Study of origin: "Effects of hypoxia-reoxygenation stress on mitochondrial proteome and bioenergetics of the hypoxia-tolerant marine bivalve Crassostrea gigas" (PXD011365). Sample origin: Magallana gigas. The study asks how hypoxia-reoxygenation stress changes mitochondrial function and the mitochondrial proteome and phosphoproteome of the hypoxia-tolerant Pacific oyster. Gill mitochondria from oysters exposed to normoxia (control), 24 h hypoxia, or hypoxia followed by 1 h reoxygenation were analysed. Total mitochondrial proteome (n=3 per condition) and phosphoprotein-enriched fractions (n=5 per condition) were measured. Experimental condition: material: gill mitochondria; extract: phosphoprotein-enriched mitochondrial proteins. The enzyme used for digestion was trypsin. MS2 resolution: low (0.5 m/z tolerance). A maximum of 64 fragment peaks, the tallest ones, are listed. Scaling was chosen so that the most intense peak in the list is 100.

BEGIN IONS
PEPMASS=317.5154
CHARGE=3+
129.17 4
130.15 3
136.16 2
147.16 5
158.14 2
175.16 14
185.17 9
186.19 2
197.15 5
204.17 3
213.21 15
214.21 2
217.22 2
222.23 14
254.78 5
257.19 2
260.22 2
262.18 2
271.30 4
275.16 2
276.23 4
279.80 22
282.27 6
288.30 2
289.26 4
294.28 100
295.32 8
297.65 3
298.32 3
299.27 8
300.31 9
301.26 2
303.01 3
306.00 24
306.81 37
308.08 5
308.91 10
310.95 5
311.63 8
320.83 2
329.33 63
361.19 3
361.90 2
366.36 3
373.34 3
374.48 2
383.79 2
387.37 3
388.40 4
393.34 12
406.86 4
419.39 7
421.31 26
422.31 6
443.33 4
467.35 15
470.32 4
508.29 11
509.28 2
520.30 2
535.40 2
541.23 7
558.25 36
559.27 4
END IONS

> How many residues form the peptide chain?
8 residues.

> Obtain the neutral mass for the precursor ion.
With 1.00728 as the proton mass, (m/z − 1.00728) × 3 = 949.524 Da.

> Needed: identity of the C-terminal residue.
It is lysine (K).

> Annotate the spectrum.
- y(1), 147.16
- y(2), 294.28
- y(3), 393.34
- y(4), 508.29
- b(4), 443.33
- b(4)++, 222.23
- b(5), 558.25
- b(5)++, 279.80
- b(4)-H2O++, 213.21
- b(3) or b(6)++, 329.33
- y(4) 13C, 509.28
- b(5) 13C, 559.27

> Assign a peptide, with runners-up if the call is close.
1. KSINDVFK - 99%

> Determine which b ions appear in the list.
b4 and b5.

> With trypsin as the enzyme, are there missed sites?
Number missed: 1, directly after K1.

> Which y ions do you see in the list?
y1, y2, y3 and y4.

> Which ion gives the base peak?
The peak at m/z 294.28 is assigned to y(2), which represents the last 2 residues (FK), charge 1+.